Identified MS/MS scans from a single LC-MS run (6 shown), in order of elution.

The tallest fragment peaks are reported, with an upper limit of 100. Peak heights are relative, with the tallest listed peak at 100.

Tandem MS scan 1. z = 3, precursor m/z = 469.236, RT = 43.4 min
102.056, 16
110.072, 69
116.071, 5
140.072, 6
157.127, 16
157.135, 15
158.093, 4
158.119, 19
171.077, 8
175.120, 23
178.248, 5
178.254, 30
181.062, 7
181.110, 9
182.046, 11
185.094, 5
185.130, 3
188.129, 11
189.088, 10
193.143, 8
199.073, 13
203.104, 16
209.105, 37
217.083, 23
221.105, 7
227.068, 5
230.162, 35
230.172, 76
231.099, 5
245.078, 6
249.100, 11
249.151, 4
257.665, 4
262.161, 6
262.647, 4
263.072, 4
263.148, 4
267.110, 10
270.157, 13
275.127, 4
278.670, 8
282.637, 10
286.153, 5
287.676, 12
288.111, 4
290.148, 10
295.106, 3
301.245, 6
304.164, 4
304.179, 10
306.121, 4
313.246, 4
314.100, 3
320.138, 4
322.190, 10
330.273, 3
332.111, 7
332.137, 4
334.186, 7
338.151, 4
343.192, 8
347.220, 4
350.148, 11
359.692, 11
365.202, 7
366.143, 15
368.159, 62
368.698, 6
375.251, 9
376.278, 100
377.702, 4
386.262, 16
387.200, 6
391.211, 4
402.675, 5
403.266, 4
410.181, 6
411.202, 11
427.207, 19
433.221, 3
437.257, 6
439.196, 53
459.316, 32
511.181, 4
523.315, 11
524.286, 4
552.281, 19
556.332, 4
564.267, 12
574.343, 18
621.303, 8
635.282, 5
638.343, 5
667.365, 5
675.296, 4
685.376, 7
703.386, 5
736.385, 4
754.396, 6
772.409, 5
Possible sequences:
1) TEHAISEDM[Oxidation]K[TMT6plex] (near certain)
Bonds covered: 7 of 9 | Order taken from the database: T1-E2, S6-E7
Annotated peaks: 376.278 [y1]; 230.172 [cleaved tag]; 110.072 [imm H]; 368.159 [b3]; 439.196 [b4]; 230.162 [y2-CH4SO++]; 459.316 [y2-CH4SO]; 552.281 [b5]; 574.343 [y3-CH4SO]; 102.056 [imm E]; 203.104 [a2]; 523.315 [y2]; 411.202 [a4]; 350.148 [b3-H2O]; 322.190 [HAI internal]; 621.303 [b6-H2O]; 332.111 [SED internal]; 262.161 [y2++]; 703.386 [y4-CH4SO]; 231.099 [b2]; 638.343 [y3]; 320.138 [EHA-H2O internal]; 524.286 [a5]; 338.151 [EHA internal]; 314.100 [SED-H2O internal]

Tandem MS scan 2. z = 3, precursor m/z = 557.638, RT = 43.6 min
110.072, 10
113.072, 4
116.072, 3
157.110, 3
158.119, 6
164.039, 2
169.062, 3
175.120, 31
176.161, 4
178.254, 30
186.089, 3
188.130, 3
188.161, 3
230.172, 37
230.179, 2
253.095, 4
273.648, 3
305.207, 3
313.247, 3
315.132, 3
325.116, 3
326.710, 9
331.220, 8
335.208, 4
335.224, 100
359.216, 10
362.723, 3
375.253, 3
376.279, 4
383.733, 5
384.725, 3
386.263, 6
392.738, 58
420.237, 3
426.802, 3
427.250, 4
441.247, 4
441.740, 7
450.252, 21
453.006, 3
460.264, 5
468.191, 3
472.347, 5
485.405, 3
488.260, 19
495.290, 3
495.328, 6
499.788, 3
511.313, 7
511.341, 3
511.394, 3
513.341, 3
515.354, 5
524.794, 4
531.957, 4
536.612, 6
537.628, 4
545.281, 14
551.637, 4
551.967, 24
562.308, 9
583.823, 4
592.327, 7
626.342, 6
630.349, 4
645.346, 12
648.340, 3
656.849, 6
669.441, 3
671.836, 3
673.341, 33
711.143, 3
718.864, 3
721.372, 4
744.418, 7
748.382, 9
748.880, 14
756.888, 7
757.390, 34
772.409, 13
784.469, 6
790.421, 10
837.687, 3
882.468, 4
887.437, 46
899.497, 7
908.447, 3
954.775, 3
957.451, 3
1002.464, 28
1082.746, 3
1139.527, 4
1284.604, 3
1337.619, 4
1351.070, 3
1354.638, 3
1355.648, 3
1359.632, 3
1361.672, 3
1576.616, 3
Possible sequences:
1) [TMT6plex]-EEGQVN[Deamidated]DHK[TMT6plex]R (near certain)
Bonds covered: 9 of 9 | Order taken from the database: none
Annotated peaks: 335.224 [y3++]; 392.738 [y4++]; 887.437 [b6]; 230.172 [cleaved tag]; 673.341 [b4]; 175.120 [y1]; 1002.464 [b7]; 551.967 [precursor-NH3+++]; 450.252 [y5++]; 488.260 [b2]; 545.281 [b3]; 772.409 [b5]; 645.346 [a4]; 110.072 [imm H]; 359.216 [b1]; 326.710 [y3-NH3++]; 331.220 [a1]; 899.497 [y5]; 592.327 [y8++]; 744.418 [a5]; 441.740 [y5-NH3++]; 656.849 [y9++]; 495.328 [HK[TMT6plex] internal]; 784.469 [y4]; 515.354 [y2-NH3]; 460.264 [a2]; 383.733 [y4-H2O++]; 551.637 [precursor-H2O+++]; 882.468 [y5-NH3]; 441.247 [y5-H2O++]; 253.095 [DH internal]; 1139.527 [b8]; 669.441 [y3]; 499.788 [y6++]; 648.340 [y9-NH3++]; 315.132 [EGQ internal]; 186.089 [GQ internal]; 157.110 [y1-H2O]

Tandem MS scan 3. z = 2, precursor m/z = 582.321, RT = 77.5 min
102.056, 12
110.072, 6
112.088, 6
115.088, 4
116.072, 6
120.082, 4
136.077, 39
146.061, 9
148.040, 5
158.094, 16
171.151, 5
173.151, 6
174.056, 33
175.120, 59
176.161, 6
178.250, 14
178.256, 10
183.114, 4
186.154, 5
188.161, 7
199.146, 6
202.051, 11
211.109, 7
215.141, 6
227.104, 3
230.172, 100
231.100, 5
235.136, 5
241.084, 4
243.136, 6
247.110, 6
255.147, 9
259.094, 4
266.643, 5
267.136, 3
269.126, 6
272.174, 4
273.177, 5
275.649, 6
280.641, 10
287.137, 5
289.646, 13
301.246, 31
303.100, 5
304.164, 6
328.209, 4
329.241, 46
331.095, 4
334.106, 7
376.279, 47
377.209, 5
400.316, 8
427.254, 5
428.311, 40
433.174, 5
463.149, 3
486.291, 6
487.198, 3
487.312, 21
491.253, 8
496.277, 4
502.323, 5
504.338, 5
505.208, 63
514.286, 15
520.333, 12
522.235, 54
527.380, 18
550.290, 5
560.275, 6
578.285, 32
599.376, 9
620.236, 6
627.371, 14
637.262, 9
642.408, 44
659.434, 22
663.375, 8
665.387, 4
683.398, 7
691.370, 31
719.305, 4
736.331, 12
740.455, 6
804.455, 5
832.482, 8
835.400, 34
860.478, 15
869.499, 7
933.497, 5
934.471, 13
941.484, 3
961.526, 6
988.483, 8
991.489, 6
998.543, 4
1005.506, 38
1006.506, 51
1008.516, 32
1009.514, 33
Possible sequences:
1) [TMT6plex]-VVVDW[Dioxidation]ER (very likely)
Bonds covered: 6 of 6 | Order taken from the database: none
Annotated peaks: 230.172 [cleaved tag]; 505.208 [y3-NH3]; 175.120 [y1]; 522.235 [y3]; 329.241 [b1]; 642.408 [b4]; 428.311 [b2]; 835.400 [y6]; 301.246 [a1]; 527.380 [b3]; 158.094 [y1-NH3]; 860.478 [b5]; 102.056 [imm E]; 736.331 [y5]; 637.262 [y4]; 832.482 [a5]; 400.316 [a2]; 620.236 [y4-NH3]; 304.164 [y2]; 112.088 [imm R-NH3]; 287.137 [y2-NH3]; 433.174 [VDW[Dioxidation] internal]; 719.305 [y5-NH3]; 463.149 [DW[Dioxidation]E internal]

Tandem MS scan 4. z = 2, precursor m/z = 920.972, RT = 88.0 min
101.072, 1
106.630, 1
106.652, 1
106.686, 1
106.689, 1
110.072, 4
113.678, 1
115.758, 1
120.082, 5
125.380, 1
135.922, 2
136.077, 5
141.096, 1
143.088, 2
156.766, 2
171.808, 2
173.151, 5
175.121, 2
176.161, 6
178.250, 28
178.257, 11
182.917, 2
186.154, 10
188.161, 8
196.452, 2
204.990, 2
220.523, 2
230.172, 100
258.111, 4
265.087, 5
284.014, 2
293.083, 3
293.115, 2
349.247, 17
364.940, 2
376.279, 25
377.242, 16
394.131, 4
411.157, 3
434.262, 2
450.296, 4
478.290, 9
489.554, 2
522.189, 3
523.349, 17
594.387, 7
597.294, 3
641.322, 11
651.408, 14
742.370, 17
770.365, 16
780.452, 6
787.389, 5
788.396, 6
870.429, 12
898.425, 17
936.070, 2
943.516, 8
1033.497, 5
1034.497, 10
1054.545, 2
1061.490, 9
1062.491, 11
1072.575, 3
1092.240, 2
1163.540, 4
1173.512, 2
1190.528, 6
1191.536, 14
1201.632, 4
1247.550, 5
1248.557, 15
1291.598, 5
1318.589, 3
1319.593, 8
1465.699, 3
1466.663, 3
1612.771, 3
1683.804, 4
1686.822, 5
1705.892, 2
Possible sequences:
1) [TMT6plex]-FTM[Dioxidation]EQYEGAFK[TMT6plex] (very likely)
Bonds covered: 10 of 10 | Order taken from the database: none
Annotated peaks: 230.172 [cleaved tag]; 376.279 [y1]; 349.247 [a1]; 523.349 [y2]; 742.370 [a4]; 898.425 [b5]; 770.365 [b4]; 377.242 [b1]; 651.408 [y4]; 870.429 [a5]; 641.322 [b3]; 1062.491 [b6 isotope]; 478.290 [b2]; 1061.490 [b6]; 943.516 [y6]; 594.387 [y3]; 780.452 [y5]; 1190.528 [b7]; 1247.550 [b8]; 1033.497 [a6]; 120.082 [imm F]; 136.077 [imm Y]; 450.296 [a2]; 258.111 [EGA internal]; 394.131 [TM[Dioxidation]E internal]; 1318.589 [b9]; 522.189 [TM[Dioxidation]EQ internal]; 1054.545 [y7-NH3]; 1173.512 [b7-NH3]; 101.072 [imm Q]

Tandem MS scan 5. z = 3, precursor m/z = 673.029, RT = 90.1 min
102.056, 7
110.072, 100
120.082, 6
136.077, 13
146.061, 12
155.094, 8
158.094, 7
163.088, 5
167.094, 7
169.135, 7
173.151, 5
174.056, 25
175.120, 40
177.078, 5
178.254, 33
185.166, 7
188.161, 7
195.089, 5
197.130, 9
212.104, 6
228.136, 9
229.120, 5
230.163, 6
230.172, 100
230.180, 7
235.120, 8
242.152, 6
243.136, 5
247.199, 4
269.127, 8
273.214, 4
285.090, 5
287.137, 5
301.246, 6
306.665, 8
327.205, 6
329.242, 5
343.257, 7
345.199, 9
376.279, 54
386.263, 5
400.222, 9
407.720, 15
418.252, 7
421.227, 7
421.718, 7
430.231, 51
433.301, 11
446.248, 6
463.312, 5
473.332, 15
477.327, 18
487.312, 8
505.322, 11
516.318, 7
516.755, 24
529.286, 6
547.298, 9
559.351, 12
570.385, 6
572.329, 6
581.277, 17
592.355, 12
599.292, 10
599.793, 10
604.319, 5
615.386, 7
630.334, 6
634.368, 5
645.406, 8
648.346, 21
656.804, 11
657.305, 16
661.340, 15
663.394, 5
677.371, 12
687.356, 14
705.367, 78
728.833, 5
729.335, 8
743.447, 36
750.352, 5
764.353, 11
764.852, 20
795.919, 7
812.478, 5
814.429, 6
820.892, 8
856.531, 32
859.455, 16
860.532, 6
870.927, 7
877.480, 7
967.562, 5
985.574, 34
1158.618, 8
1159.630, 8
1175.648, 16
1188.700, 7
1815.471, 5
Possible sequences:
1) [TMT6plex]-DTTTGHW[Trp->Kynurenin]EIAGVVLER (very likely)
Bonds covered: 12 of 15 | Order taken from the database: A10-G11, V13-E15
Annotated peaks: 110.072 [imm H]; 230.172 [cleaved tag]; 705.367 [b5]; 175.120 [y1]; 743.447 [y7]; 985.574 [y9]; 856.531 [y8]; 516.755 [b7++]; 648.346 [b4]; 581.277 [b8++]; 1175.648 [y10]; 687.356 [b5-H2O]; 677.371 [a5]; 345.199 [b1]; 547.298 [b3]; 228.136 [AGV internal]; 400.222 [y3-NH3]; 1159.630 [y10-NH3 isotope]; 1158.618 [y10-NH3]; 421.718 [b6++]; 615.386 [y5]; 102.056 [imm E]; 516.318 [y4]; 158.094 [y1-NH3]; 418.252 [a2]; 529.286 [b3-H2O]; 630.334 [b4-H2O]; 446.248 [b2]; 242.152 [IAG internal]; 327.205 [AGVV internal]; 287.137 [y2-NH3]; 967.562 [y9-H2O]

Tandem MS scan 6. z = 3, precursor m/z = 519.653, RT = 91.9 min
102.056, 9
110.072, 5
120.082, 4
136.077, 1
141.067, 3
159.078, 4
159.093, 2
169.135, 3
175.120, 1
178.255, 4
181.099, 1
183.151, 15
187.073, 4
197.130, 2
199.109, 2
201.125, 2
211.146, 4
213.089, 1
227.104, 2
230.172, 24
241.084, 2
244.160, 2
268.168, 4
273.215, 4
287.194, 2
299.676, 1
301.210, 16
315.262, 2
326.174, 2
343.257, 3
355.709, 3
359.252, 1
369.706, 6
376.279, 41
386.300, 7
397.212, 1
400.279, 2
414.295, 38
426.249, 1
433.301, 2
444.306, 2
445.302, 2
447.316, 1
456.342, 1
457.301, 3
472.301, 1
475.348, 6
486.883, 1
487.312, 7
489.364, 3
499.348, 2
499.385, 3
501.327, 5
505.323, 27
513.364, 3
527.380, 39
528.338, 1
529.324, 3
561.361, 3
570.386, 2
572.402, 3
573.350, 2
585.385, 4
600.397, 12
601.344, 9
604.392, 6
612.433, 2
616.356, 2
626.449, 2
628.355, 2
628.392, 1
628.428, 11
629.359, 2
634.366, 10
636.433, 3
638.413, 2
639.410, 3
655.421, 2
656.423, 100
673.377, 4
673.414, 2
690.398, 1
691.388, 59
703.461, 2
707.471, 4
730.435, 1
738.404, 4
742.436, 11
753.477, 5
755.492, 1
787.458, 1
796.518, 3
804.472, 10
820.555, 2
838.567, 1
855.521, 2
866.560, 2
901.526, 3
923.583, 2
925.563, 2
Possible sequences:
1) [TMT6plex]-AILEPLGEEK[TMT6plex] (near certain)
Bonds covered: 9 of 9 | Order taken from the database: none
Annotated peaks: 656.423 [b4]; 691.388 [y4]; 376.279 [y1]; 527.380 [b3]; 414.295 [b2]; 505.323 [y2]; 230.172 [cleaved tag]; 301.210 [b1]; 183.151 [PL-CO internal]; 628.428 [a4]; 804.472 [y5]; 634.366 [y3]; 102.056 [imm E]; 487.312 [y2-H2O]; 386.300 [a2]; 753.477 [b5]; 159.078 [GE-CO internal]; 211.146 [PL internal]; 273.215 [a1]; 268.168 [PLG internal]; 187.073 [GE internal]; 673.377 [y4-H2O]; 901.526 [y6]; 499.385 [a3]; 866.560 [b6]; 227.104 [EP internal]; 638.413 [b4-H2O]; 616.356 [y3-H2O]; 244.160 [y2-H2O++]; 923.583 [b7]; 199.109 [EP-CO internal]; 838.567 [a6]; 397.212 [EPLG internal]; 359.252 [y1-NH3]

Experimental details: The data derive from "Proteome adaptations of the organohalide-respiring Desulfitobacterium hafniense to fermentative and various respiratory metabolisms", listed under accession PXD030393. The specimen is from Desulfitobacterium hafniense DCB-2. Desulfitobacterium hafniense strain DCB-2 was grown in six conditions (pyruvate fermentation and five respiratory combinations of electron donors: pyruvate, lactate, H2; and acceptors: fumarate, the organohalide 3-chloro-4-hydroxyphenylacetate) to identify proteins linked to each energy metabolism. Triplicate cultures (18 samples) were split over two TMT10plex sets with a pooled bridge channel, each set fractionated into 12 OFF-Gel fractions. Recorded for this sample: strain: DCB-2; material: cells; extract: OFF-Gel peptide fraction; fraction: 02. The protein sample was treated with trypsin for digestion. Measured on Orbitrap Fusion Lumos (HCD).